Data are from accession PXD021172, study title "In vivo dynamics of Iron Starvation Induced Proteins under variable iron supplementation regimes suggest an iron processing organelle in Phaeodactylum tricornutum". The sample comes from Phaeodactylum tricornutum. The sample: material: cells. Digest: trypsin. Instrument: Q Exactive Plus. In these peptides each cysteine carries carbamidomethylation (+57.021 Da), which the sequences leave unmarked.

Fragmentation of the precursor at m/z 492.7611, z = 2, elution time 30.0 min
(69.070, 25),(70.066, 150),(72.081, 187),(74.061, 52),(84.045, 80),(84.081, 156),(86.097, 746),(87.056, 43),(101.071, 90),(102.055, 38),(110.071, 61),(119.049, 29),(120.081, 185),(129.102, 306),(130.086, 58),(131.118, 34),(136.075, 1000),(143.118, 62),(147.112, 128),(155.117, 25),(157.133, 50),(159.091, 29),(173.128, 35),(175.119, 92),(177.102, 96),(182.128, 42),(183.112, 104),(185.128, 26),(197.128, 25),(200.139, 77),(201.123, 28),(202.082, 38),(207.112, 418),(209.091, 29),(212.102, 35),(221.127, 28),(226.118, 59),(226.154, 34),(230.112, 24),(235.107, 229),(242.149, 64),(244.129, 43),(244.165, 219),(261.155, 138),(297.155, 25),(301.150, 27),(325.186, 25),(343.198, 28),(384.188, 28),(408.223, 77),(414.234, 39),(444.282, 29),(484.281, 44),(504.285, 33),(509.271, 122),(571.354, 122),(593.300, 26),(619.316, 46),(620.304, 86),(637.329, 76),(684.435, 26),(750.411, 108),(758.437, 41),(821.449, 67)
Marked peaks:
- y1 +K, 147.112
- y2 +N, 261.155
- y3 +F, 408.223
- y4 +T, 509.271
- y5 +Q, 637.329
- y6 +I, 750.411
- y7 +A, 821.449
- b2 +YA, 235.107
- y1-H2O, 129.102
- y1-NH3, 130.086
- y2-NH3, 244.129
- y5-H2O, 619.316
- y5-NH3, 620.304
- a2, 207.112
- int(AI-CO), 157.133
- int(AI), 185.128
- int(QT-H2O), 212.102
- int(QT), 230.112
- int(IQ), 242.149
- int(IQT-H2O), 325.186
- int(IQT), 343.198
- int(AIQT), 414.234
- imm(T), 74.061
- imm(Q-NH3), 84.045
- imm(K-NH3), 84.081
- imm(L/I), 86.097
- imm(N), 87.056
- imm(Q), 101.071
- imm(F), 120.081
- imm(Y), 136.075
Possible identities: {"YAIQTFNK": "high"}
Modifications: none
Formula: C46H69N11O13
Error: +0.0 ppm
Explained intensity: 70%
From protein: phosphoglycerate dehydrogenase (PTTT1_LOCUS38506, A0A8J9SD13)
Measured neutral mass: 983.508 Da
Order taken from the database: none